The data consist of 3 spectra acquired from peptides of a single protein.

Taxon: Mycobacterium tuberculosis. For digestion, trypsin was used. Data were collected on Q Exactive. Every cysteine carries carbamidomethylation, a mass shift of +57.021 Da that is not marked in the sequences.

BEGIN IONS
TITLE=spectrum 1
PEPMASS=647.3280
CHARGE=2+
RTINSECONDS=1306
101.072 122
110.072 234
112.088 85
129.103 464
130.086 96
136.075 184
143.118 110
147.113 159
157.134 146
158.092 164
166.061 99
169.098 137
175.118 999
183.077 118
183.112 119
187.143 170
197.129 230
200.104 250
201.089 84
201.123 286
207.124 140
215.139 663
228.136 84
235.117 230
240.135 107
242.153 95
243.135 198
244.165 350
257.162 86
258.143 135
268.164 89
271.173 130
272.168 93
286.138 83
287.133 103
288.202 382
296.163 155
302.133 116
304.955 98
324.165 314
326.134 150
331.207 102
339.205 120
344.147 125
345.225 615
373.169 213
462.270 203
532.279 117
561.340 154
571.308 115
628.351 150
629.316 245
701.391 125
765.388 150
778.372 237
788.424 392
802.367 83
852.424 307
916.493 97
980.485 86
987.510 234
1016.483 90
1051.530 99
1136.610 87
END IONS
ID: EIAQSGM(+15.99)VSLSR
ID confidence: 99%
Peak labels:
ion	m/z
y1	175.118
a2	215.139
y8-CH4SO	788.424
y8	852.424
y4	462.270
b2	243.135
y1-NH3	158.092
b3-H2O	296.163
y5	561.340
y7	765.388
y7-CH4SO	701.391
imm. Q	101.072
y10	1051.530
y9-CH4SO	916.493
y9	980.485
imm. R-NH3	112.088

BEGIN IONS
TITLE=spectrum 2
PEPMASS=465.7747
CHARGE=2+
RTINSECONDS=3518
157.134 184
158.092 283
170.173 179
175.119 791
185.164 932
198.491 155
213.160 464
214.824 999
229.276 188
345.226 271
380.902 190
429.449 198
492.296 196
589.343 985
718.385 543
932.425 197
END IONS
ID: VLEPFGIR
ID confidence: 99%
Peak labels:
ion	m/z
y5	589.343
a2	185.164
y1	175.119
y6	718.385
b2	213.160
y1-NH3	158.092
y3	345.226
y4	492.296

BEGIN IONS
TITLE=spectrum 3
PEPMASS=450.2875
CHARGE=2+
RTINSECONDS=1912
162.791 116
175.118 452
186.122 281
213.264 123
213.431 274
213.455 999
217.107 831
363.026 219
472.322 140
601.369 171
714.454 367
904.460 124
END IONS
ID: GKLEALLR
ID confidence: 99%
Peak labels:
ion	m/z
y1	175.118
y6	714.454
b2	186.122
y5	601.369
y4	472.322

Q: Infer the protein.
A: Putative acetolactate synthase small subunit (ilvH, P9WKJ3).

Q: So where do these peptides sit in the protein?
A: GKLEALLR (132-139), VLEPFGIR (140-147), EIAQSGMVSLSR (148-159).

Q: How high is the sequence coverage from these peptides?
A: Together they cover 28 out of 168 residues (17%).